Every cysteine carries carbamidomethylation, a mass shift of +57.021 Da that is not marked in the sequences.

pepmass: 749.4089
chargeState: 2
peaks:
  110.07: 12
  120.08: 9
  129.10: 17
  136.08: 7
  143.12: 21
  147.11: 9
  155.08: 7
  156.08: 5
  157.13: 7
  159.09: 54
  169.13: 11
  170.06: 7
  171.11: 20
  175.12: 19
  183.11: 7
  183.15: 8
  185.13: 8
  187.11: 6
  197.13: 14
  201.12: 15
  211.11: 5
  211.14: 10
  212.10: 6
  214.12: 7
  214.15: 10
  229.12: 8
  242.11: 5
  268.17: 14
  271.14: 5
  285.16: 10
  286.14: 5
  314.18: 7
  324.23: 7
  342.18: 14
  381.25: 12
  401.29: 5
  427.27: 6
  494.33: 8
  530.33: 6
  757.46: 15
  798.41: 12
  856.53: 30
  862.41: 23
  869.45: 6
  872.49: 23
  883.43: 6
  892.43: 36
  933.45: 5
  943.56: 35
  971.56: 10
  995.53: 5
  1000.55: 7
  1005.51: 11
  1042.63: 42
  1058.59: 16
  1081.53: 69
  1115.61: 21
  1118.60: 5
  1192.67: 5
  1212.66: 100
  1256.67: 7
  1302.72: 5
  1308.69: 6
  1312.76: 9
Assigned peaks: y1 +R (175.12), y3 +LL (401.29), y4 +E (530.33), y6 +NI (757.46), y7 +D (872.49), y8 +V (971.56), y9 +S (1058.59), y10 +G (1115.61), y11 +P (1212.66), b2 +AV (171.11), b3 +N (285.16), y12-H2O (1308.69), a2 (143.12), int(PGS) (242.11)
Best candidate: AVNPGSVDNIELLR with an M+1 precursor (confidence 0.90)
Mods: none; Intensity explained: 30%; Measured neutral mass: 1496.803 Da (M+1 peak); Order taken from the database: A1-V2, N9-I10

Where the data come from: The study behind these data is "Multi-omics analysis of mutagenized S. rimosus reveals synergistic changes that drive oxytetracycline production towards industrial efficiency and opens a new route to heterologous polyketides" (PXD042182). The sample was taken from Streptomyces rimosus subsp. rimosus. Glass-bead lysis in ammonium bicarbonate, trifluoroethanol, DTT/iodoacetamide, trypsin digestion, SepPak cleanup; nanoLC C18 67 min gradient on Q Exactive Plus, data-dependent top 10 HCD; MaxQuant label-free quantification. Sample conditions: material: cells. Enzymatic digestion was performed using trypsin. Note that fragments of known charge are reported as if singly charged.